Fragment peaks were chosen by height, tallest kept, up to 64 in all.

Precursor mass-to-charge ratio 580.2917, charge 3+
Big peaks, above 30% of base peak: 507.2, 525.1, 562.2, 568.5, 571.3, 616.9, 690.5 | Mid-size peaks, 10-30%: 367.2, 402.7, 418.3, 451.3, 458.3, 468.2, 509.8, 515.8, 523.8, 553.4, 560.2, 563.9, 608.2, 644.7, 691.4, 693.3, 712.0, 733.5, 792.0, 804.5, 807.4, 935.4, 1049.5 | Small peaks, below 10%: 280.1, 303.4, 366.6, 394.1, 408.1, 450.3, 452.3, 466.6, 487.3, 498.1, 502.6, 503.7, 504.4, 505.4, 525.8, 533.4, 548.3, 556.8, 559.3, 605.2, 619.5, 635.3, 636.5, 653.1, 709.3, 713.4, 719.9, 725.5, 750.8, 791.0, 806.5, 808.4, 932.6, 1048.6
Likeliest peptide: [TMTpro]-LSNNAQNWGM[Oxidation]QR (confidence 0.99)
Modifications: a TMTpro tag on the N-terminus and oxidation on M10
Theoretical neutral mass: 1737.8541 Da
Matched intensity: 28%
Bond coverage: 8 of 11
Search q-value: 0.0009
Protein: Bifunctional 3'-phosphoadenosine 5'-phosphosulfate synthase 1 (PAPSS1, O43252)
Neutral mass: 1737.853 Da
Identified fragments:
  418.3 b1+
  450.3 y3+
  466.6 b6++
  468.2 y7++
  487.3 b2-H2O+
  507.2 y4+
  523.8 b7++
  616.9 b8++
  619.5 b3+
  636.5 b9-H2O++
  693.3 y5+
  733.5 b4+
  804.5 b5+
  807.4 y6+
  808.4 y6+ iso1
  932.6 b6+
  935.4 y7+

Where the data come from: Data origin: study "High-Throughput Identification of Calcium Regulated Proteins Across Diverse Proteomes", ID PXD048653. Organism of origin: Homo sapiens. Conditions of this sample: strain: HEK293T; material: cell lysate, soluble fraction after heating; treatment: thermal gradient 42-62 °C (PISA); fraction: 3. Digested with trypsin. MS2 spectra: CID, acquired on Orbitrap Eclipse. Fragment masses are of low resolution, good to about 0.5 m/z.